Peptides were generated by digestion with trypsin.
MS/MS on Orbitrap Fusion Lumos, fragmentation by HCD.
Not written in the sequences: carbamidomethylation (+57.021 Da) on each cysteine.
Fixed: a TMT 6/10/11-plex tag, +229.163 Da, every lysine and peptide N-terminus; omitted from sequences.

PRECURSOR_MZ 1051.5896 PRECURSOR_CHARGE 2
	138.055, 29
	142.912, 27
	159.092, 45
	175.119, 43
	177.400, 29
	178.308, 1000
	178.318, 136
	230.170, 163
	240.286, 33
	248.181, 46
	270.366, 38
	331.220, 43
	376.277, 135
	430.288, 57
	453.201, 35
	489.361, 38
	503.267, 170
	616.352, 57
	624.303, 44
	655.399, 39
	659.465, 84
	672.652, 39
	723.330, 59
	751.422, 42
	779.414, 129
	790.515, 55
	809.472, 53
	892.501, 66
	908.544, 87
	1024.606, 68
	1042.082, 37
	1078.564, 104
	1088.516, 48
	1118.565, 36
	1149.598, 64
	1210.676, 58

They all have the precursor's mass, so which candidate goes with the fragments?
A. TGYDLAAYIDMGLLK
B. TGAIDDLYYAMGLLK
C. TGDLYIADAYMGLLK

Answer C: TGDLYIADAYMGLLK. The matched b and y ions number 6 for A, 7 for B and 13 for C.

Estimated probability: 0.99
Interpreted peaks:
ion	m/z
b3	503.267
tag ion	230.170
y1	376.277
b5	779.414
b8	1078.564
y4	659.465
y7	1024.606
b6	892.501
b9	1149.598
y9	1210.676
b4	616.352
y5	790.515
b1	331.220
a5	751.422
y2	489.361